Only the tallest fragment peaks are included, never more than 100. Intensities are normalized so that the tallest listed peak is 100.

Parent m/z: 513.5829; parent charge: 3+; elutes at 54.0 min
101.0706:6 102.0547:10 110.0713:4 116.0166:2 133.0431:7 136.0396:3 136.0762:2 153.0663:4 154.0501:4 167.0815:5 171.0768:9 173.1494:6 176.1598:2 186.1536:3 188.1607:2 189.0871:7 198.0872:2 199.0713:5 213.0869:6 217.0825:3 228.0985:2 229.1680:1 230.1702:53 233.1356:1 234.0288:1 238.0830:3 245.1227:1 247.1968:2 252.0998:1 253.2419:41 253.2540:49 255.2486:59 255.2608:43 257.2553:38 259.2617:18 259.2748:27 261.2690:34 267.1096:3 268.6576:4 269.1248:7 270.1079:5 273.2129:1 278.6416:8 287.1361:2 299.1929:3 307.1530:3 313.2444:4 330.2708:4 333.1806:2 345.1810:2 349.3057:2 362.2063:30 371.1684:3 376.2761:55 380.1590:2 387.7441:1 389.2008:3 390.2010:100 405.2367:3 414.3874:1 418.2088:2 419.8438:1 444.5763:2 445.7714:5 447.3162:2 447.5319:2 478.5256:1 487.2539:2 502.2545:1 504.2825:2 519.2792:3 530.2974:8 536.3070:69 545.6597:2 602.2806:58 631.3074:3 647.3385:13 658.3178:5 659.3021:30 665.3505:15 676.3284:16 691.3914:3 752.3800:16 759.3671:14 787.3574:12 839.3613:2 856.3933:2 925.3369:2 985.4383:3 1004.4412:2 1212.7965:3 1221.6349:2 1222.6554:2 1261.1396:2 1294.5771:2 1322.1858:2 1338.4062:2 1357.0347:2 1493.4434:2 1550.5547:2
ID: [TMT6plex]-C[Carbamidomethyl]PDGQSEC[Carbamidomethyl]K[TMT6plex]
Match confidence: 99%
PTMs: a TMT 6/10/11-plex tag on the N-terminus, carbamidomethylation on C1, carbamidomethylation on C8 and a TMT 6/10/11-plex tag on K9; Explained intensity: 49%; Cleavages seen: 8 of 8; Neutral mass: 1537.727 Da
Peaks accounted for: b1+ (390.2010), y2+ (536.3070), b3+ (602.2806), y1+ (376.2761), cleaved tag (230.1702), a1+ (362.2063), b4+ (659.3021), y4+ (752.3800), y3+ (665.3505), a5+ (759.3671), y3-H2O+ (647.3385), b5+ (787.3574), immonium E (102.0547), immonium C(cam) (133.0431), immonium Q (101.0706), int PDG (270.1079), y2++ (268.6576), y2-NH3+ (519.2792), a4+ (631.3074), b2+ (487.2539), y3++ (333.1806)

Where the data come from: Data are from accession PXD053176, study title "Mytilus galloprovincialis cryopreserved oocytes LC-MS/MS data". Sample origin: Mytilus galloprovincialis. Experimental condition: material: oocytes; multiplexed conditions: seawater control, DMSO 1.5 M, ethylene glycol 1.5 M, each cryoprotectant with flash freezing or monitored slow freezing; fraction: 2. The proteins underwent trypsin digestion. Recorded on LTQ Orbitrap Elite.